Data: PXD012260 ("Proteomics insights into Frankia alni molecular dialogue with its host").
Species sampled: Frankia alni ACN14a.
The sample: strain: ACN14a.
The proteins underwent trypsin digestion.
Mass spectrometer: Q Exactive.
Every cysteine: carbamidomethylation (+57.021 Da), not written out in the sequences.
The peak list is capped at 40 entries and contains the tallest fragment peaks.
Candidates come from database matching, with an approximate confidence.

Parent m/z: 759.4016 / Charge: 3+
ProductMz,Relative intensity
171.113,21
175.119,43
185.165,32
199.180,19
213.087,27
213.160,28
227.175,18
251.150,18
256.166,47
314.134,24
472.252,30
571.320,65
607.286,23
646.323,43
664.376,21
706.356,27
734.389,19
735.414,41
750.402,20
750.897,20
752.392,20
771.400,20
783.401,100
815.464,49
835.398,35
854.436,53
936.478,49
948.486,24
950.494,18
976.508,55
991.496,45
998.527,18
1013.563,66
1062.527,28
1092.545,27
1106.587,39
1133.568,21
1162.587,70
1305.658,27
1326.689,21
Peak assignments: {"y1": 175.119, "y7": 815.464, "y9": 1013.563, "y12": 1326.689, "b2": 251.150, "b7": 752.392, "b9": 950.494, "b7-H2O": 734.389, "int. TPD": 314.134}
Candidates:
1) HILDATTPTPDTPTPDLTTLR [90%]
PTMs: none
Precursor error: +5.9 ppm
Cleavages seen: 6 of 20
Order not shown by the fragments: H1-I2, L3-T7, P8-T9, P10-T12, P13-T14, P15-L20